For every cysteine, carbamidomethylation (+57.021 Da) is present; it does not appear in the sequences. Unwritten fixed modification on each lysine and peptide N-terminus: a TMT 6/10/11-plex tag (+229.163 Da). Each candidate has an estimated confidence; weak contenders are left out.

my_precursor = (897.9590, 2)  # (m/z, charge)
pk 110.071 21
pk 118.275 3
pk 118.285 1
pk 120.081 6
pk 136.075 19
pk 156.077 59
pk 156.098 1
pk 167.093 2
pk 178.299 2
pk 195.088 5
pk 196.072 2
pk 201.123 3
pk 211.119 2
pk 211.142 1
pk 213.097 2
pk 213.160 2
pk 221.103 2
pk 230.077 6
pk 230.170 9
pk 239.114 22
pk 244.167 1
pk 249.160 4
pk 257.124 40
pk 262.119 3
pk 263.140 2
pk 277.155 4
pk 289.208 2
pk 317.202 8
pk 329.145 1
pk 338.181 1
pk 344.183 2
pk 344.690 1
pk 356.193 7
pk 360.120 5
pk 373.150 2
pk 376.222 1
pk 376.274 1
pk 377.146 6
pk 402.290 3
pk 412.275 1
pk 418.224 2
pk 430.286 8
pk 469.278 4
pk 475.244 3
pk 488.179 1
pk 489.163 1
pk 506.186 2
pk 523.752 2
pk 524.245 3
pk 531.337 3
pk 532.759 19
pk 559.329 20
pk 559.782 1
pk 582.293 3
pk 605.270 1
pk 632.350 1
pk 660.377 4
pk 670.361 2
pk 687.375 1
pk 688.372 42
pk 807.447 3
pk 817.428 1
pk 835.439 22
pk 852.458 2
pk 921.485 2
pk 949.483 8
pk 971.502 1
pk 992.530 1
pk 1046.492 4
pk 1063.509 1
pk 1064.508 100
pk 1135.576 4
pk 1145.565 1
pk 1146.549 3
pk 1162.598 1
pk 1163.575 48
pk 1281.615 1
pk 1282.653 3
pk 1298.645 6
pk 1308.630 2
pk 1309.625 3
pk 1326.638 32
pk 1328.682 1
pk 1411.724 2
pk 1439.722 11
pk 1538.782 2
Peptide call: SLEEFNDVYLVTH, near certain, 99%
Modifications: only the fixed ones
Formula: C79[13C]4H124N17[15N]O26
Explained intensity: 87%
Bond coverage: 12 of 12
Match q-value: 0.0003
Order not fixed by the main ion series: none
Fragment annotation: imm H at 110.071, imm F at 120.081, imm Y at 136.075, y1 at 156.077, int VT at 201.123, int LV at 213.160, int ND at 230.077, intact tag at 230.170, y2-H2O at 239.114, int YL-CO at 249.160, y2 at 257.124, int FN at 262.119, int VY at 263.140, int YL at 277.155, a1 at 289.208, b1 at 317.202, int NDV at 329.145, y3-H2O at 338.181, y3 at 356.193, int VYL at 376.222, int FND at 377.146, a2 at 402.290, b2-H2O at 412.275, b2 at 430.286, y4 at 469.278, int EFND at 506.186, a3 at 531.337, b3 at 559.329, a4 at 660.377, b4-H2O at 670.361, b4 at 688.372, a5 at 807.447, b5-H2O at 817.428, b5 at 835.439, a6 at 921.485, b6 at 949.483, b7-H2O at 1046.492, b7 at 1064.508, a8 at 1135.576, b8-H2O at 1145.565, b8-NH3 at 1146.549, b8 at 1163.575, a9 at 1298.645, b9-H2O at 1308.630, b9-NH3 at 1309.625, b9 at 1326.638, a10 at 1411.724, b10 at 1439.722, b11 at 1538.782

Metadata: The study covers Homo sapiens and Mus musculus. The study identifies ubiquitination substrates of the E3 ligase TRIM2 with ubiquitin-specific proximity labelling and TMT proteomics in transfected HEK293-T cells, maps TMEM106B ubiquitination sites and interactors, and profiles the full proteome of wild type versus TRIM2/TRIM3 double knockout mouse stem cell-derived neurons. Sample conditions: method: TMT isobaric labelling, high pH reversed-phase fractionation, nanoLC-MS/MS DDA; fraction: fraction 10. Proteolytic enzyme: trypsin. Peptide fragmentation: HCD.